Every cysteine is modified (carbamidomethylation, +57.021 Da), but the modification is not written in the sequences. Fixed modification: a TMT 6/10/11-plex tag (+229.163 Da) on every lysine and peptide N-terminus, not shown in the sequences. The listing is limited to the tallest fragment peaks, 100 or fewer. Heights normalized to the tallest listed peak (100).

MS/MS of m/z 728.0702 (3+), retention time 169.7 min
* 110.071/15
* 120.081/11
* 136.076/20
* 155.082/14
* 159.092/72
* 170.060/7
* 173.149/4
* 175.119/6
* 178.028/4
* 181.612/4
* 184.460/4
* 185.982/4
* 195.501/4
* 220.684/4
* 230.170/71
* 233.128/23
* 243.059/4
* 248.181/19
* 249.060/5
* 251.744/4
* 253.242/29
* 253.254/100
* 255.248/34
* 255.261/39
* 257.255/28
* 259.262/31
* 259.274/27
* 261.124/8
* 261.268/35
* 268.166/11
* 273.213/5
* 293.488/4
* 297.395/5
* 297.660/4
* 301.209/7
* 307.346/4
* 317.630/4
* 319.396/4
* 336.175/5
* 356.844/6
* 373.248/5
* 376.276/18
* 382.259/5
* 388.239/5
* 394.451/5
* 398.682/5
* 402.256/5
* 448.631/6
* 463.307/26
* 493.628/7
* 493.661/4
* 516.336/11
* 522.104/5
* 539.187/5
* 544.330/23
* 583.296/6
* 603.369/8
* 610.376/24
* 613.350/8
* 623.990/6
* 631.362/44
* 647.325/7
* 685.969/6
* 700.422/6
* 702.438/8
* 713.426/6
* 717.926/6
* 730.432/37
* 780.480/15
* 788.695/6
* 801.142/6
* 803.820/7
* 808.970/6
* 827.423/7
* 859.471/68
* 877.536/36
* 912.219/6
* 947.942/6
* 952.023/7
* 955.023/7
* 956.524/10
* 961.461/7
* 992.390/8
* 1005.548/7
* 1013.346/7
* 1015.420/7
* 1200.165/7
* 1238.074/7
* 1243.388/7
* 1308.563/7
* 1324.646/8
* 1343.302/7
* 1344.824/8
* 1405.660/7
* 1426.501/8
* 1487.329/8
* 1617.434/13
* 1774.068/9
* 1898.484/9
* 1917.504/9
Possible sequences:
#1 ASGVSVEPYWPGLFSK, probability 99%
Modifications: only the fixed ones
Monoisotopic mass: 2181.1876 Da
Backbone bonds with an ion: 12 of 15
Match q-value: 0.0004
Source protein: Large ribosomal subunit protein P1 (p1, B6ZCB0)
Residues: 34-49
Observed mass: 2181.189 Da
Order not fixed by the main ion series: G3-V4, Y9-W10, G12-L13
Peak labels: 120.081: imm(F) | 136.076: imm(Y) | 159.092: imm(W) | 230.170: intact tag | 268.166: internal PGL | 273.213: a(1) | 301.209: b(1) | 376.276: y(1) | 388.239: b(2) | 463.307: y(2) | 516.336: a(4) | 544.330: b(4) | 603.369: a(5) | 610.376: y(3) | 613.350: b(5)-H2O | 631.362: b(5) | 702.438: a(6) | 730.432: b(6) | 780.480: y(5) | 859.471: b(7) | 877.536: y(6) | 956.524: b(8)

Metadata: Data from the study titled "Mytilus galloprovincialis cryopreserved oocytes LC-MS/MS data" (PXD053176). The biological material was derived from Mytilus galloprovincialis. Sample details: material: oocytes; multiplexed conditions: seawater control, DMSO 1.5 M, ethylene glycol 1.5 M, each cryoprotectant with flash freezing or monitored slow freezing; fraction: 8. Protease: trypsin. For these measurements the instrument was LTQ Orbitrap Elite.